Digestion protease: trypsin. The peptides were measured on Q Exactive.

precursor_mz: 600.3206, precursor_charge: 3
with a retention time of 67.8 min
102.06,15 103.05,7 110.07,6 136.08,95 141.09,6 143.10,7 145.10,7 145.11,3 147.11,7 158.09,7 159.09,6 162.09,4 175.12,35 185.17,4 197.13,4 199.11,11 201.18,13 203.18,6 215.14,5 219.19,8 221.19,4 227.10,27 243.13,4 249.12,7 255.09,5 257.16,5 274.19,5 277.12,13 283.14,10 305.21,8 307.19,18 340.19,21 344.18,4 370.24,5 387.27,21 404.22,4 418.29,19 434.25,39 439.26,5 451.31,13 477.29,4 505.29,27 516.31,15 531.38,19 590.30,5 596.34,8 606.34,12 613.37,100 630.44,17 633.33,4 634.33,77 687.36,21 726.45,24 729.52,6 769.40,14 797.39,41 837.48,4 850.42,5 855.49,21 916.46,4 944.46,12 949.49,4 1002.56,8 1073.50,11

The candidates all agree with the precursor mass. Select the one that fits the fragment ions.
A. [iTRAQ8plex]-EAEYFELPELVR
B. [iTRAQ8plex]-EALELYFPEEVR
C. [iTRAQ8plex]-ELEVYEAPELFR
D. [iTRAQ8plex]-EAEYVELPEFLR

A
A count of matched b and y ions gives 15 for A, 4 for B, 2 for C and 6 for D.

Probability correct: 99%
Assignments: 102.06: immonium E; 136.08: immonium Y; 158.09: y_1-NH3+; 175.12: y_1+; 199.11: int(PE-CO); 215.14: int(EL-CO); 227.10: int(PE); 243.13: int(EL); 249.12: int(FE-CO); 257.16: y_2-NH3+; 274.19: y_2+; 277.12: int(FE); 307.19: y_5++; 340.19: int(ELP); 370.24: y_3-NH3+; 387.27: y_3+; 434.25: b_1+; 439.26: int(PELV); 477.29: a_2+; 505.29: b_2+; 516.31: y_4+; 596.34: y_5-NH3+; 606.34: a_3+; 613.37: y_5+; 634.33: b_3+; 726.45: y_6+; 769.40: a_4+; 797.39: b_4+; 837.48: y_7-H2O+; 855.49: y_7+; 944.46: b_5+; 1002.56: y_8+; 1073.50: b_6+